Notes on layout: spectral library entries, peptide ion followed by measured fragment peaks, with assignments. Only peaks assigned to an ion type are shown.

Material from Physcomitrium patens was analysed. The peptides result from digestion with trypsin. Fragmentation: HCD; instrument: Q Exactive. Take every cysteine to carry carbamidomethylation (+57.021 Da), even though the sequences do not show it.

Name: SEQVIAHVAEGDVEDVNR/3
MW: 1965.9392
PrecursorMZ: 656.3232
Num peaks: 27
101.071 71 immonium Q
110.071 37 immonium H
158.094 13 y1-NH3
175.119 29 y1
189.087 100 a2
209.103 34 internal AH
209.139 13 internal HV-CO
217.082 80 b2
237.135 15 internal HV
289.161 23 y2
322.186 17 internal IAH
345.141 42 b3
388.228 34 y3
421.253 16 internal VIAH
503.256 41 y4
632.298 74 y5
670.314 23 y12^2+
705.825 27 y13^2+
731.369 28 y6
762.366 20 y14^2+
811.914 22 y15^2+
867.433 28 y16-NH3^2+
875.940 29 y16^2+
903.417 38 y8
1032.456 33 y9
1103.507 64 y10
1202.563 30 y11
Confidence in the match: very strong, 99%

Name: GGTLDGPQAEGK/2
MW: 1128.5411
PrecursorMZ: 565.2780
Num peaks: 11
129.102 27 y1-H2O
147.112 17 y1
198.086 23 b3-H2O
204.133 31 y2
216.098 56 b3
333.175 20 y3
404.211 17 y4
426.196 15 b5-H2O
629.322 30 y6
686.345 60 y7
801.376 100 y8
Confidence in the match: very strong, 99%